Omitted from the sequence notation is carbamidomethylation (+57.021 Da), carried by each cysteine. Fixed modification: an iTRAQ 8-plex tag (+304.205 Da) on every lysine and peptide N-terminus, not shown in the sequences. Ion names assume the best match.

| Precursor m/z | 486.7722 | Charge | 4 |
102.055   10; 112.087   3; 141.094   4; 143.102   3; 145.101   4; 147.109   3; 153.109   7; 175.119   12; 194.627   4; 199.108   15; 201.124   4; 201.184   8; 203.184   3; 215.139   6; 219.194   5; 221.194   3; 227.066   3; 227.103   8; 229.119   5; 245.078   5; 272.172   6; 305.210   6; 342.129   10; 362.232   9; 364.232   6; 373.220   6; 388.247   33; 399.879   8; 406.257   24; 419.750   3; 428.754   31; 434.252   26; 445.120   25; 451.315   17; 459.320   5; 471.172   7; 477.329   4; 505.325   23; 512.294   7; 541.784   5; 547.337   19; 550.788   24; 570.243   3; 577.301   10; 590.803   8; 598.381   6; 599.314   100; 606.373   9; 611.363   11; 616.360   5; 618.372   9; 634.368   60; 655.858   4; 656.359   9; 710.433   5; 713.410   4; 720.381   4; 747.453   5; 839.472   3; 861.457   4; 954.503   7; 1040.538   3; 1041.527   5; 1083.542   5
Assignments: 102.055 E immonium | 112.087 R-17 immonium | 175.119 y1 | 199.108 internal TP | 201.124 internal VE-28 | 227.066 internal ED-18 | 227.103 internal PE | 229.119 internal VE | 245.078 internal ED | 272.172 y2 | 305.210 cleaved tag | 342.129 internal PED | 364.232 y6^2 | 373.220 y3 | 399.879 y10^3 | 406.257 b1 | 419.750 y7-18^2 | 428.754 y7^2 | 471.172 internal PEDE | 477.329 a2 | 505.325 b2 | 512.294 y4-17 | 541.784 y9-18^2 | 550.788 y9^2 | 570.243 internal PEDEV | 590.803 y10-17^2 | 599.314 y10^2 | 606.373 a3 | 611.363 y5-17 | 616.360 b3-18 | 634.368 b3 | 655.858 y11^2 | 710.433 y6-17 | 720.381 y12^2 | 747.453 b4 | 839.472 y7-17 | 954.503 y8-17 | 1083.542 y9-17
Candidate peptides:
- TVEIPEDEVVRTPR (confidence 0.99)
Mods: only the fixed ones
Elemental formula: C77[13C]7H142N23[15N]O28
Explained intensity: 67%
Cleavages seen: 10 of 13
Precursor neutral mass: 1943.060 Da
Order not fixed by the main ion series: E6-D7, V9-R11

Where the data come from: Derived from Rattus rattus. Sample details: material: INS-1E insulinoma cells; strain: INS-1E. Enzymatic digestion was performed using trypsin. Instrument = LTQ Orbitrap Velos; fragmentation = HCD.